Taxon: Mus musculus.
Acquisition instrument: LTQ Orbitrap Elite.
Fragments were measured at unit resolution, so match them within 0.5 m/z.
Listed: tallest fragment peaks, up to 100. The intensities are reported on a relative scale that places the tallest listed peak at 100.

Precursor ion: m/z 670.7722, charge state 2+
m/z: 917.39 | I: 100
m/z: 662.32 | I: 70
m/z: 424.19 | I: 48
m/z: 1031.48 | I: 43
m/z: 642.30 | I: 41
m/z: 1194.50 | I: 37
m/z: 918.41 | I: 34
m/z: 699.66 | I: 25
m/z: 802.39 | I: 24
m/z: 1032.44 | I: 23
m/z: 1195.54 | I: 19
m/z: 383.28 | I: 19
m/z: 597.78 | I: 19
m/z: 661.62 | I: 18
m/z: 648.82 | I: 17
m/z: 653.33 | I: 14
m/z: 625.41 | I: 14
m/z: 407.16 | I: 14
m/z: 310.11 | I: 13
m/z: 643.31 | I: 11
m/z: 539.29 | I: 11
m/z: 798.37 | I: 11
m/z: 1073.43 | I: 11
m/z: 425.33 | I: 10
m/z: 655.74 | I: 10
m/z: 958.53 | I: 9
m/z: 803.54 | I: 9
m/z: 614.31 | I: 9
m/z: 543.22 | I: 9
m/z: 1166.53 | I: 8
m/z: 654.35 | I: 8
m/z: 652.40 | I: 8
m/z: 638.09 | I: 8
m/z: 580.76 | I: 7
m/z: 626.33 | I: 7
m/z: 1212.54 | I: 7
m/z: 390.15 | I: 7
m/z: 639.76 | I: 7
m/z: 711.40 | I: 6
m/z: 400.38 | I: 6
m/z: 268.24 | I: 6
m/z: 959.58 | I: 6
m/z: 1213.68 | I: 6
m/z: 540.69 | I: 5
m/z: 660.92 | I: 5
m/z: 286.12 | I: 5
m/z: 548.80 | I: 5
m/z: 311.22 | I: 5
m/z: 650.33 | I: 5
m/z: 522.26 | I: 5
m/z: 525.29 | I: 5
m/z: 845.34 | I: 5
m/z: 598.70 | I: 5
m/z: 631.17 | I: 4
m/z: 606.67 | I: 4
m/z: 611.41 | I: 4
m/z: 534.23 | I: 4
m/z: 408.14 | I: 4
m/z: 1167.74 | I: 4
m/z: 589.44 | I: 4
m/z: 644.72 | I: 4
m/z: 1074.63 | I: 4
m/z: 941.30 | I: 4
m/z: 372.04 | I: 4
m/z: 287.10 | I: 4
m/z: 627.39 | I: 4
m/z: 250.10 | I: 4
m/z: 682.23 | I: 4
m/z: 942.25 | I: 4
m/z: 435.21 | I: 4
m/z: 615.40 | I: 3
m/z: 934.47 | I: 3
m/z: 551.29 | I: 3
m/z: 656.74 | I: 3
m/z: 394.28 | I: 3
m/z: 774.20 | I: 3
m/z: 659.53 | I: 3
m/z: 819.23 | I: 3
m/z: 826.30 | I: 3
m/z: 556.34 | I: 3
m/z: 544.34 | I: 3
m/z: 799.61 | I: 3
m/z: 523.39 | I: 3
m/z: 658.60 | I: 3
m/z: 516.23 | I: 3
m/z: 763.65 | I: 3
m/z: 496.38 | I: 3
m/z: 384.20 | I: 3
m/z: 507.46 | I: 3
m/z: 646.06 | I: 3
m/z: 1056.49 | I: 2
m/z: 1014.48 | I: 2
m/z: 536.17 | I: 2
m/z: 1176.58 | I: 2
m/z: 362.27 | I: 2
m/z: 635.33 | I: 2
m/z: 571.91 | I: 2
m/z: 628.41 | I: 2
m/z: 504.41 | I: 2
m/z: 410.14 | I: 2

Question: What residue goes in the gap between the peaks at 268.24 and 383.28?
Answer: Here the gap is 115.04, a match for aspartate (D) with its residue mass of 115.03.

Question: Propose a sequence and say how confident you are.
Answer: {"(-nh3)-QRDC(cam)VC(cam)DNYK": "99%"}

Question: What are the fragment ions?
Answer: 310.11 [y2], 424.19 [y3], 539.29 [y4], 798.37 [y6], 958.53 [y7], 1073.43 [y8], 268.24 [b2], 383.28 [b3], 543.22 [b4], 642.30 [b5], 802.39 [b6], 917.39 [b7], 1031.48 [b8], 1194.50 [b9], 597.78 [b9^2], 407.16 [y3-NH3], 522.26 [y4-NH3], 1212.54 [y9-NH3], 250.10 [b2-H2O], 525.29 [b4-H2O], 1014.48 [b8-NH3], 614.31 [a5], 661.62 [parent-H2O^2], 384.20 [b3 iso1], 408.14 [y3-NH3 iso1], 425.33 [y3 iso1], 544.34 [b4 iso1], 643.31 [b5 iso1], 803.54 [b6 iso1], 918.41 [b7 iso1], 959.58 [y7 iso1], 1032.44 [b8 iso1], 1074.63 [y8 iso1], 1195.54 [b9 iso1], 1213.68 [y9-NH3 iso1]

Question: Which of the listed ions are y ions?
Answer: y2, y3, y4, y6, y7 and y8.